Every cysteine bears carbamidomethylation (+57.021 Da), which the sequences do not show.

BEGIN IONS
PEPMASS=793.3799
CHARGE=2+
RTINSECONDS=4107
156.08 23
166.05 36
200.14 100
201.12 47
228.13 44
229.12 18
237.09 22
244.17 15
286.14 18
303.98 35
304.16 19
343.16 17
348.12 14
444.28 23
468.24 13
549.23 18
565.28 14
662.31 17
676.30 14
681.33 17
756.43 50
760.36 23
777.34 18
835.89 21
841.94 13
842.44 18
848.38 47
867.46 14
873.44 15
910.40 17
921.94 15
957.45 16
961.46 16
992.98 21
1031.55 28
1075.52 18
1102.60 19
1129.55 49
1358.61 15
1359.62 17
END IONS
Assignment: NIDNPAIADIYTEH (prob. 99%)
Modified residues: none
Molecular formula: C69H104N18O25
Theoretical neutral mass: 1584.7420 Da
Share of listed intensity explained: 42%
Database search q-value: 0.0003
Source protein: WD repeat-containing protein 1 (WDR1, Q2KJH4)
Location: 44-57
Species: Bos taurus
Termini: one end was not made by the enzyme
Peaks accounted for:
156.08: y1
200.14: a2
228.13: b2
343.16: b3
468.24: PAIAD internal
549.23: y4
565.28: y10 2+
662.31: y5
777.34: y6
848.38: y7
961.46: y8
1129.55: y10
1358.61: y12
1359.62: y12 iso1

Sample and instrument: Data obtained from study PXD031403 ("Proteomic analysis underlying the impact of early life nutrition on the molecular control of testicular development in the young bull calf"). In terms of species, the sample is from Bos taurus. Sample details: material: testes parenchyma. enzyme=trypsin. The mass spectrometer used was Q Exactive, with HCD as the fragmentation method.